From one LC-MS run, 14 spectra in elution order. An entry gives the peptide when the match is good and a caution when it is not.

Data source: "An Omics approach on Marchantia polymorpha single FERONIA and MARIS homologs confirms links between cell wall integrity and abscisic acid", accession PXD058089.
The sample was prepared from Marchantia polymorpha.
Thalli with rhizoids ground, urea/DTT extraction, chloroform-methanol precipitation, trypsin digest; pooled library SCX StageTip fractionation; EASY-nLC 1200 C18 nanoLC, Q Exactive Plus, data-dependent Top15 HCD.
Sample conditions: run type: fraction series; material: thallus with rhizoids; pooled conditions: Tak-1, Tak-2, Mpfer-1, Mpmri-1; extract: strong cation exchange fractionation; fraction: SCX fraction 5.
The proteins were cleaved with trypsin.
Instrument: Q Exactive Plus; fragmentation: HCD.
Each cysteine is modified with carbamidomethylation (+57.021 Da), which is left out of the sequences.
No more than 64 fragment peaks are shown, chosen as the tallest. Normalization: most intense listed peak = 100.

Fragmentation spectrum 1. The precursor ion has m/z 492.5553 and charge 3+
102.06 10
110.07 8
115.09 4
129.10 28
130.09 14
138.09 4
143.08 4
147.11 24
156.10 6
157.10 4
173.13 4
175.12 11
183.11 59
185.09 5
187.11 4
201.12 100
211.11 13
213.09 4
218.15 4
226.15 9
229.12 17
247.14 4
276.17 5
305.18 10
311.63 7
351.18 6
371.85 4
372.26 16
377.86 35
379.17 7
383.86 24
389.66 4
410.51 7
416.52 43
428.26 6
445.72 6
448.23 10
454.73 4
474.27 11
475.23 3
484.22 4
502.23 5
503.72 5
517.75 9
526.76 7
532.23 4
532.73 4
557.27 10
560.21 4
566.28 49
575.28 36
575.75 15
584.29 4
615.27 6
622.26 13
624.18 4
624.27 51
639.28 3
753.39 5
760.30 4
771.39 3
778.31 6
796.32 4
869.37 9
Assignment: not identified

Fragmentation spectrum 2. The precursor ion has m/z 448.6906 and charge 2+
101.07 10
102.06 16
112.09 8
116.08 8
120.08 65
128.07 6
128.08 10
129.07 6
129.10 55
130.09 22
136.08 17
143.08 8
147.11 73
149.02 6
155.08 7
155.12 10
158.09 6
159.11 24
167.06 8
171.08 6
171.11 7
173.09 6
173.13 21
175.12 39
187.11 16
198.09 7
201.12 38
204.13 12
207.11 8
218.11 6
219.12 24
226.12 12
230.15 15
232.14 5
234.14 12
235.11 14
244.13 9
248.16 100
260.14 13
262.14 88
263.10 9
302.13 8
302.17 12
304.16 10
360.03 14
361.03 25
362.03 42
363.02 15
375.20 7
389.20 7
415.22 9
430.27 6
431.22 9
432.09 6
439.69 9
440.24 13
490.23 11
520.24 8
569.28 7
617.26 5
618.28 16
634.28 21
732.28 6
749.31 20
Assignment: FDNSEER (85%)
Mass error: -0.6 ppm
Backbone bonds with an ion: 5 of 6
Peak assignments:
101.07 10 ?
102.06 16 immonium E
112.09 8 immonium R-NH3
116.08 8 ?
120.08 65 immonium F
128.07 6 ?
128.08 10 ?
129.07 6 ?
129.10 55 ?
130.09 22 ?
136.08 17 ?
143.08 8 ?
147.11 73 ?
149.02 6 ?
155.08 7 ?
155.12 10 ?
158.09 6 y1-NH3
159.11 24 ?
167.06 8 ?
171.08 6 ?
171.11 7 ?
173.09 6 ?
173.13 21 ?
175.12 39 y1
187.11 16 ?
198.09 7 ?
201.12 38 ?
204.13 12 ?
207.11 8 ?
218.11 6 ?
219.12 24 ?
226.12 12 ?
230.15 15 ?
232.14 5 ?
234.14 12 ?
235.11 14 a2
244.13 9 ?
248.16 100 ?
260.14 13 ?
262.14 88 ?
263.10 9 b2
302.13 8 ?
302.17 12 ?
304.16 10 y2
360.03 14 ?
361.03 25 ?
362.03 42 ?
363.02 15 ?
375.20 7 ?
389.20 7 ?
415.22 9 ?
430.27 6 ?
431.22 9 ?
432.09 6 ?
439.69 9 prec-H2O^2
440.24 13 ?
490.23 11 ?
520.24 8 y4
569.28 7 ?
617.26 5 y5-NH3
618.28 16 ?
634.28 21 y5
732.28 6 y6-NH3
749.31 20 y6

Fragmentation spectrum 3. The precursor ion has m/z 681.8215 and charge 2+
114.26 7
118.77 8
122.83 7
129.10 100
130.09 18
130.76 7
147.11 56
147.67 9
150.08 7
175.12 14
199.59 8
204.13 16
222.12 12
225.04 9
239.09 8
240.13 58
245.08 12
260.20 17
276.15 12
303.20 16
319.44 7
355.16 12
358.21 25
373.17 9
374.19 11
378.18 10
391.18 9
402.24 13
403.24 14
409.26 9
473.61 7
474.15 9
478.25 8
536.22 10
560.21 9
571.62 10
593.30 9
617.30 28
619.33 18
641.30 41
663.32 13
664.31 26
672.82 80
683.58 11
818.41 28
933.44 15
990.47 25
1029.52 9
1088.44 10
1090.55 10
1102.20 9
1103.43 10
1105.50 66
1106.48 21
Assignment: EKDGDAQTEEIK (99%)
Mass error: -1.9 ppm
Backbone bonds with an ion: 8 of 11
Peak assignments:
114.26 7 ?
118.77 8 ?
122.83 7 ?
129.10 100 y1-H2O
130.09 18 y1-NH3
130.76 7 ?
147.11 56 y1
147.67 9 ?
150.08 7 ?
175.12 14 ?
199.59 8 ?
204.13 16 ?
222.12 12 ?
225.04 9 ?
239.09 8 ?
240.13 58 b2-H2O
245.08 12 ?
260.20 17 y2
276.15 12 ?
303.20 16 ?
319.44 7 ?
355.16 12 b3-H2O
358.21 25 ?
373.17 9 b3
374.19 11 ?
378.18 10 ?
391.18 9 ?
402.24 13 ?
403.24 14 ?
409.26 9 ?
473.61 7 ?
474.15 9 ?
478.25 8 ?
536.22 10 ?
560.21 9 ?
571.62 10 ?
593.30 9 ?
617.30 28 y11^2
619.33 18 y5
641.30 41 ?
663.32 13 ?
664.31 26 ?
672.82 80 prec-H2O^2
683.58 11 ?
818.41 28 y7
933.44 15 y8
990.47 25 y9
1029.52 9 ?
1088.44 10 ?
1090.55 10 ?
1102.20 9 ?
1103.43 10 b10
1105.50 66 y10
1106.48 21 ?

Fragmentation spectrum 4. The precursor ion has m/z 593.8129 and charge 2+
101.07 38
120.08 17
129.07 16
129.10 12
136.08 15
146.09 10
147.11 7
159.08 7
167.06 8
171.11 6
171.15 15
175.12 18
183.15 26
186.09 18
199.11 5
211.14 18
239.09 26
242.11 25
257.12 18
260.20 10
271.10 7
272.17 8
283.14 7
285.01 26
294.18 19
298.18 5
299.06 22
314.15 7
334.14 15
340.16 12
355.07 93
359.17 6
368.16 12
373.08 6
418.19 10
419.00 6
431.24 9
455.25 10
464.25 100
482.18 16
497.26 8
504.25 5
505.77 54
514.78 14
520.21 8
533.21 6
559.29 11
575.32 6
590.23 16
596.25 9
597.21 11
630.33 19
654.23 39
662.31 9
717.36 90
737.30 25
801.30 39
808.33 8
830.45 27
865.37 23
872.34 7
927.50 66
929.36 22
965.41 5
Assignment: ASTPLSAQQQR (99%)
Mass error: +0.9 ppm
Backbone bonds with an ion: 8 of 10
Peak assignments:
101.07 38 immonium Q
120.08 17 ?
129.07 16 ?
129.10 12 ?
136.08 15 ?
146.09 10 ?
147.11 7 ?
159.08 7 b2
167.06 8 ?
171.11 6 ?
171.15 15 ?
175.12 18 y1
183.15 26 ?
186.09 18 ?
199.11 5 ?
211.14 18 ?
239.09 26 ?
242.11 25 b3-H2O
257.12 18 ?
260.20 10 ?
271.10 7 ?
272.17 8 ?
283.14 7 ?
285.01 26 ?
294.18 19 ?
298.18 5 internal-PLS
299.06 22 ?
314.15 7 ?
334.14 15 ?
340.16 12 ?
355.07 93 ?
359.17 6 ?
368.16 12 ?
373.08 6 ?
418.19 10 ?
419.00 6 ?
431.24 9 y3
455.25 10 y8-H2O^2
464.25 100 y8^2
482.18 16 ?
497.26 8 ?
504.25 5 ?
505.77 54 y9-H2O^2
514.78 14 y9^2
520.21 8 ?
533.21 6 ?
559.29 11 y4
575.32 6 ?
590.23 16 ?
596.25 9 ?
597.21 11 ?
630.33 19 y5
654.23 39 ?
662.31 9 ?
717.36 90 y6
737.30 25 ?
801.30 39 ?
808.33 8 ?
830.45 27 y7
865.37 23 ?
872.34 7 ?
927.50 66 y8
929.36 22 ?
965.41 5 ?

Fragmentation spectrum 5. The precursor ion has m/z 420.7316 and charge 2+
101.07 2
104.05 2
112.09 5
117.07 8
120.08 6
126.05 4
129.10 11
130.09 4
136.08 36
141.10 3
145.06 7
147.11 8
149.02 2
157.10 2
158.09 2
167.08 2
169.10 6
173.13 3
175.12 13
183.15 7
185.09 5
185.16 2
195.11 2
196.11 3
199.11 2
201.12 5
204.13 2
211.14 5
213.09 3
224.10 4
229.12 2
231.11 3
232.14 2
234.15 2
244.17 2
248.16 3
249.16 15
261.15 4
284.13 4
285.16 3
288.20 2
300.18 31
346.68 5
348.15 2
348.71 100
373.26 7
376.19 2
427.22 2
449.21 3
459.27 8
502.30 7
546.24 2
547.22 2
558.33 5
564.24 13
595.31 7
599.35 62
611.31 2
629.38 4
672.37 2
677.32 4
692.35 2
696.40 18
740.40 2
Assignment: GSPPEVVR (90%)
Mass error: -1.7 ppm
Backbone bonds with an ion: 5 of 7
Peak assignments:
101.07 2 ?
104.05 2 ?
112.09 5 immonium R-NH3
117.07 8 a2
120.08 6 ?
126.05 4 ?
129.10 11 ?
130.09 4 ?
136.08 36 ?
141.10 3 ?
145.06 7 b2
147.11 8 ?
149.02 2 ?
157.10 2 internal-SP-CO
158.09 2 y1-NH3
167.08 2 internal-SP-H2O
169.10 6 ?
173.13 3 ?
175.12 13 y1
183.15 7 ?
185.09 5 internal-SP
185.16 2 ?
195.11 2 internal-PP
196.11 3 ?
199.11 2 ?
201.12 5 internal-EV-CO
204.13 2 ?
211.14 5 ?
213.09 3 ?
224.10 4 b3-H2O
229.12 2 internal-EV
231.11 3 ?
232.14 2 ?
234.15 2 ?
244.17 2 ?
248.16 3 ?
249.16 15 ?
261.15 4 ?
284.13 4 ?
285.16 3 ?
288.20 2 ?
300.18 31 y5^2
346.68 5 ?
348.15 2 ?
348.71 100 y6^2
373.26 7 y3
376.19 2 ?
427.22 2 ?
449.21 3 ?
459.27 8 ?
502.30 7 y4
546.24 2 ?
547.22 2 ?
558.33 5 ?
564.24 13 ?
595.31 7 ?
599.35 62 y5
611.31 2 ?
629.38 4 ?
672.37 2 ?
677.32 4 ?
692.35 2 ?
696.40 18 y6
740.40 2 ?

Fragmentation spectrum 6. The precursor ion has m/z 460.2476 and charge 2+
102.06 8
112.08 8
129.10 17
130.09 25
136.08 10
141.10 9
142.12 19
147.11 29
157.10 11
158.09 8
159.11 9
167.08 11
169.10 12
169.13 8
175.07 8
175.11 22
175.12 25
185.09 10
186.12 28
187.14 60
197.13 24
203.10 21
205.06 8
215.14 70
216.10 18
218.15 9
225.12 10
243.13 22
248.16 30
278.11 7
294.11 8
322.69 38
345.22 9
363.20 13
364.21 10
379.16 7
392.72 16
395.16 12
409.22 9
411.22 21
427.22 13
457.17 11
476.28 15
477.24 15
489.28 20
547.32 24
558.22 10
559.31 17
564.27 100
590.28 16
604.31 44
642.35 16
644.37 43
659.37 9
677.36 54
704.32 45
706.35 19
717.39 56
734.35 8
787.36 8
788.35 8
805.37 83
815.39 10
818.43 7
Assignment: TTIDNVTR (90%)
Mass error: +3.9 ppm
Backbone bonds with an ion: 5 of 7
Peak assignments:
102.06 8 ?
112.08 8 ?
129.10 17 ?
130.09 25 ?
136.08 10 ?
141.10 9 ?
142.12 19 ?
147.11 29 ?
157.10 11 ?
158.09 8 y1-NH3
159.11 9 ?
167.08 11 ?
169.10 12 ?
169.13 8 ?
175.07 8 ?
175.11 22 a2
175.12 25 y1
185.09 10 b2-H2O
186.12 28 ?
187.14 60 ?
197.13 24 ?
203.10 21 b2
205.06 8 ?
215.14 70 ?
216.10 18 ?
218.15 9 ?
225.12 10 ?
243.13 22 ?
248.16 30 ?
278.11 7 ?
294.11 8 ?
322.69 38 ?
345.22 9 ?
363.20 13 ?
364.21 10 ?
379.16 7 ?
392.72 16 ?
395.16 12 ?
409.22 9 ?
411.22 21 ?
427.22 13 ?
457.17 11 ?
476.28 15 ?
477.24 15 ?
489.28 20 y4
547.32 24 ?
558.22 10 ?
559.31 17 ?
564.27 100 ?
590.28 16 ?
604.31 44 y5
642.35 16 ?
644.37 43 ?
659.37 9 ?
677.36 54 ?
704.32 45 ?
706.35 19 ?
717.39 56 y6
734.35 8 ?
787.36 8 ?
788.35 8 ?
805.37 83 ?
815.39 10 ?
818.43 7 y7

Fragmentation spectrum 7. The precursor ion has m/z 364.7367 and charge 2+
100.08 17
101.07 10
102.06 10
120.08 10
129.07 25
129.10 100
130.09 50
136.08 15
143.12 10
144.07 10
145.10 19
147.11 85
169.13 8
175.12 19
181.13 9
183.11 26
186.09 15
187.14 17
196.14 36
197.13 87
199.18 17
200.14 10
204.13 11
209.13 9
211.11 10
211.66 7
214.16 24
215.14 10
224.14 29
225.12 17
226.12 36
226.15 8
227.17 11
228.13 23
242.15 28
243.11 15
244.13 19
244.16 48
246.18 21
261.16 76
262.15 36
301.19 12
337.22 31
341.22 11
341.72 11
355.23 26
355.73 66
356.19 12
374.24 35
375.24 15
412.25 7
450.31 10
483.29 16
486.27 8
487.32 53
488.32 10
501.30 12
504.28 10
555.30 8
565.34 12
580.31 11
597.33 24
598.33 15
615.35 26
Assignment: no confident match

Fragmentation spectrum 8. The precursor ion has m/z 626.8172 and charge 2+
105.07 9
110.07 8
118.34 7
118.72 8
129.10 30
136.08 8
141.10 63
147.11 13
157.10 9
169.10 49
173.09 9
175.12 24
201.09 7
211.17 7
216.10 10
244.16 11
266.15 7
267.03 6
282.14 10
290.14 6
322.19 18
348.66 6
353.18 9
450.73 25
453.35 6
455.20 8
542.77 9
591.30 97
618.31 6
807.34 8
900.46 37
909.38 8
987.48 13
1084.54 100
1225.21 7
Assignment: APPSPGENSLQR (85%)
Mass error: -0.7 ppm
Backbone bonds with an ion: 5 of 11
Peak assignments:
105.07 9 ?
110.07 8 ?
118.34 7 ?
118.72 8 ?
129.10 30 ?
136.08 8 ?
141.10 63 a2
147.11 13 ?
157.10 9 ?
169.10 49 b2
173.09 9 ?
175.12 24 y1
201.09 7 ?
211.17 7 ?
216.10 10 ?
244.16 11 ?
266.15 7 b3
267.03 6 ?
282.14 10 internal-PPS
290.14 6 ?
322.19 18 ?
348.66 6 ?
353.18 9 b4
450.73 25 y8^2
453.35 6 ?
455.20 8 ?
542.77 9 y10^2
591.30 97 y11^2
618.31 6 prec-NH3^2
807.34 8 ?
900.46 37 y8
909.38 8 ?
987.48 13 y9
1084.54 100 y10
1225.21 7 ?

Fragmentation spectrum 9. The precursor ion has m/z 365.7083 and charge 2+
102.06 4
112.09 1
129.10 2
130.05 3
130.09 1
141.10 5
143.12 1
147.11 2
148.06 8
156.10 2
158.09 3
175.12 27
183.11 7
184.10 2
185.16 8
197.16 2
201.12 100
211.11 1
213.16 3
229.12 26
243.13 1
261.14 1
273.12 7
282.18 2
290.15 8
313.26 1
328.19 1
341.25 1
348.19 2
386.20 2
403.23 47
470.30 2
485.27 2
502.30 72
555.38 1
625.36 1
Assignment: unknown

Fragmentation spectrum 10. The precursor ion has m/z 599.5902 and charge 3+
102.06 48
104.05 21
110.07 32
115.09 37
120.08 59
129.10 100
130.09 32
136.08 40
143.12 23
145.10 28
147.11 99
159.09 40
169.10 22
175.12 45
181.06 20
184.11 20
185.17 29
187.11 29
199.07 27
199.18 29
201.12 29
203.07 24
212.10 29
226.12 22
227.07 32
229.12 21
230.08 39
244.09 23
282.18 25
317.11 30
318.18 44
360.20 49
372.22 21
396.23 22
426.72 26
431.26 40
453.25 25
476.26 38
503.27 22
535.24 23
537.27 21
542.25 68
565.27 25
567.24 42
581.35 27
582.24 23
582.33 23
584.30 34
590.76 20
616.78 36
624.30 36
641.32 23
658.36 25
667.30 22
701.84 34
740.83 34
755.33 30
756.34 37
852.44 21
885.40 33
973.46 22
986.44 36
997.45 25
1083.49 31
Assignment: unknown

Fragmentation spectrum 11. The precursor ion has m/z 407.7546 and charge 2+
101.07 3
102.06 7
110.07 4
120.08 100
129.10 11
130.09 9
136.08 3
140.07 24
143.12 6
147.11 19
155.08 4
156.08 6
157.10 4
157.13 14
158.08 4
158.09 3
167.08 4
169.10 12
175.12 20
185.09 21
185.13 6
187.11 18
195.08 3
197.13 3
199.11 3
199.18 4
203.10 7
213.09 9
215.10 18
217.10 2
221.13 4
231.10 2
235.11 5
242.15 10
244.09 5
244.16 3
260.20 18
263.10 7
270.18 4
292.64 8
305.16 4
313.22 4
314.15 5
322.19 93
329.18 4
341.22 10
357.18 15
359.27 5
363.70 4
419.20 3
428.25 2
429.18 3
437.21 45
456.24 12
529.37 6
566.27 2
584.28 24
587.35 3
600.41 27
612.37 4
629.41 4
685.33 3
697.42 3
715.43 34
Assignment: VDAGLVIK (95%)
Mass error: -1.7 ppm
Backbone bonds with an ion: 6 of 7
Peak assignments:
101.07 3 ?
102.06 7 ?
110.07 4 ?
120.08 100 ?
129.10 11 y1-H2O
130.09 9 y1-NH3
136.08 3 ?
140.07 24 ?
143.12 6 ?
147.11 19 y1
155.08 4 ?
156.08 6 ?
157.10 4 ?
157.13 14 ?
158.08 4 ?
158.09 3 ?
167.08 4 ?
169.10 12 ?
175.12 20 ?
185.09 21 ?
185.13 6 ?
187.11 18 a2
195.08 3 ?
197.13 3 ?
199.11 3 ?
199.18 4 ?
203.10 7 ?
213.09 9 ?
215.10 18 b2
217.10 2 ?
221.13 4 ?
231.10 2 ?
235.11 5 ?
242.15 10 internal-AGL
244.09 5 internal-DAG
244.16 3 ?
260.20 18 y2
263.10 7 ?
270.18 4 internal-GLV
292.64 8 ?
305.16 4 ?
313.22 4 ?
314.15 5 ?
322.19 93 ?
329.18 4 ?
341.22 10 internal-AGLV
357.18 15 internal-DAGL
359.27 5 y3
363.70 4 ?
419.20 3 ?
428.25 2 a5
429.18 3 ?
437.21 45 ?
456.24 12 b5
529.37 6 y5
566.27 2 ?
584.28 24 ?
587.35 3 ?
600.41 27 y6
612.37 4 ?
629.41 4 ?
685.33 3 ?
697.42 3 y7-H2O
715.43 34 y7

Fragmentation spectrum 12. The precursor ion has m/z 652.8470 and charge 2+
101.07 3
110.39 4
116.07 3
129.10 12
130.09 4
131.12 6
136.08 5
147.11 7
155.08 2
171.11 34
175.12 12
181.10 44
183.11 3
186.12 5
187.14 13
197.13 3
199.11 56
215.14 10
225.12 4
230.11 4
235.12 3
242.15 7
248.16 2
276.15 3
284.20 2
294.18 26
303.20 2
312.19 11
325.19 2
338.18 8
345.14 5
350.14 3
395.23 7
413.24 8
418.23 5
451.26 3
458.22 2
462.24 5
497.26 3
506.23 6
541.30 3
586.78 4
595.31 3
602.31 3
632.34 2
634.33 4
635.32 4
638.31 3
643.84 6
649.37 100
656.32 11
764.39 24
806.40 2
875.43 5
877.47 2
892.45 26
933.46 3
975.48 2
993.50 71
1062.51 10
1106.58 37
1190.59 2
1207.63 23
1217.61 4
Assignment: unassigned

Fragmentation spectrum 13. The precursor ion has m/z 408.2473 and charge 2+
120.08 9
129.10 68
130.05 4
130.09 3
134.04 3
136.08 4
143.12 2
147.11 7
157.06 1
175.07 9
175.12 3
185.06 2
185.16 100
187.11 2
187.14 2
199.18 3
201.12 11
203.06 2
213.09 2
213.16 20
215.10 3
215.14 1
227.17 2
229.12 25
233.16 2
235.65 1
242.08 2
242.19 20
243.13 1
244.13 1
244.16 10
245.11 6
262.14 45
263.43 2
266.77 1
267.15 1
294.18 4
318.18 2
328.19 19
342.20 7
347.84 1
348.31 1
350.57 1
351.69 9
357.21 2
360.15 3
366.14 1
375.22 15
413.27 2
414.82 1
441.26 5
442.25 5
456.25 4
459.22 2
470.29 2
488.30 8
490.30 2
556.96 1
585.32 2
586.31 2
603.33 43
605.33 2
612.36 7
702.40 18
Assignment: LVDLLDK (60%); LVDLLKD (30%)
More than one peptide fits the precursor and some of the fragments.
Peak assignments, assuming the first:
120.08 9 ?
129.10 68 y1-H2O
130.05 4 ?
130.09 3 y1-NH3
134.04 3 ?
136.08 4 ?
143.12 2 ?
147.11 7 y1
157.06 1 ?
175.07 9 ?
175.12 3 ?
185.06 2 ?
185.16 100 a2
187.11 2 internal-VD-CO
187.14 2 ?
199.18 3 internal-LL-CO
201.12 11 internal-DL-CO
203.06 2 ?
213.09 2 ?
213.16 20 b2
215.10 3 internal-VD
215.14 1 ?
227.17 2 internal-LL
229.12 25 internal-DL
233.16 2 ?
235.65 1 ?
242.08 2 ?
242.19 20 ?
243.13 1 ?
244.13 1 y2-H2O
244.16 10 ?
245.11 6 y2-NH3
262.14 45 y2
263.43 2 ?
266.77 1 ?
267.15 1 ?
294.18 4 ?
318.18 2 ?
328.19 19 b3
342.20 7 internal-DLL
347.84 1 ?
348.31 1 ?
350.57 1 ?
351.69 9 ?
357.21 2 y3-H2O
360.15 3 ?
366.14 1 ?
375.22 15 y3
413.27 2 ?
414.82 1 ?
441.26 5 ?
442.25 5 ?
456.25 4 ?
459.22 2 ?
470.29 2 y4-H2O
488.30 8 y4
490.30 2 ?
556.96 1 ?
585.32 2 y5-H2O
586.31 2 y5-NH3
603.33 43 y5
605.33 2 ?
612.36 7 ?
702.40 18 y6

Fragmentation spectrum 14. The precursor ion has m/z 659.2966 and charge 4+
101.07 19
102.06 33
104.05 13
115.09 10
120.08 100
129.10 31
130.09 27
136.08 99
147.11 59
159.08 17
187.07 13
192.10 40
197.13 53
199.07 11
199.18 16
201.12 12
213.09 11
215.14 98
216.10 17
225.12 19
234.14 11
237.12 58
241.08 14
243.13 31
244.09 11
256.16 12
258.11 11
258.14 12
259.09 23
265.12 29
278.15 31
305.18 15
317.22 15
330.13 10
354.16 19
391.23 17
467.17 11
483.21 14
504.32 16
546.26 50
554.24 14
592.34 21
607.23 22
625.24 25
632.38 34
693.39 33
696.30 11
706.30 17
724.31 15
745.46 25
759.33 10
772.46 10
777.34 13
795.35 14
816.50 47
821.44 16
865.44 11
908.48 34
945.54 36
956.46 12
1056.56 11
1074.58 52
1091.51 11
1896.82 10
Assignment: no confident match
Some peaks fit a peptide that may have been co-isolated: EIEEALQLLMK [z=2] - y1 (147.11) | b2 (243.13) | y2 (278.15) | y3 (391.23) | y4 (504.32) | y6 (745.46) | y7 (816.50) | y8 (945.54)